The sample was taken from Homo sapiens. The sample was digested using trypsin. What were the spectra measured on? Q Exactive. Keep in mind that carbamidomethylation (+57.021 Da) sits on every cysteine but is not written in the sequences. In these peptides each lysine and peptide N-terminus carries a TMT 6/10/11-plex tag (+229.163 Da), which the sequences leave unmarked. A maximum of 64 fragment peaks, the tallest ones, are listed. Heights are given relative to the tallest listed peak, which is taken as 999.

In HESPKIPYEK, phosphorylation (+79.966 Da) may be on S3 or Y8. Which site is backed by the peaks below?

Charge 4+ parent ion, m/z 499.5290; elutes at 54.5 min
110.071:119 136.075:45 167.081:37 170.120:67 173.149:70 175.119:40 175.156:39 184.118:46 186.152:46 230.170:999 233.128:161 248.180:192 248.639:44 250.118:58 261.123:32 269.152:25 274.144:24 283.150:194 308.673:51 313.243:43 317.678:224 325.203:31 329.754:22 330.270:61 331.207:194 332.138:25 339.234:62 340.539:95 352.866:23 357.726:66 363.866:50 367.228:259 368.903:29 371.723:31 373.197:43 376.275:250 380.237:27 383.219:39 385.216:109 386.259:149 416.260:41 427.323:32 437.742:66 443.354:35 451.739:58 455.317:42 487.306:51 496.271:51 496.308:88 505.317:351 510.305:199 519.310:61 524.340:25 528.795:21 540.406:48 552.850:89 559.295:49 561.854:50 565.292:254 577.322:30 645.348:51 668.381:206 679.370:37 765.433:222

It sits on S3: HES[Phospho]PKIPYEK. Putting the modification on S3 matches b_5++ at 559.295, y_3 at 668.381 and y_4 at 765.433; putting it on Y8 does not.

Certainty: high
Peaks accounted for: 110.07 imm. H; 136.08 imm. Y; 184.12 b_1++; 230.17 intact tag; 248.64 b_2++; 283.15 b_3-H3PO4++; 332.14 b_3++; 339.23 a_1; 367.23 b_1; 373.20 b_5+++; 376.28 y_1; 383.22 y_4++; 487.31 y_2-H2O; 496.27 b_2; 505.32 y_2; 510.31 b_5-H3PO4++; 559.30 b_5++; 565.29 b_3-H3PO4; 668.38 y_3; 765.43 y_4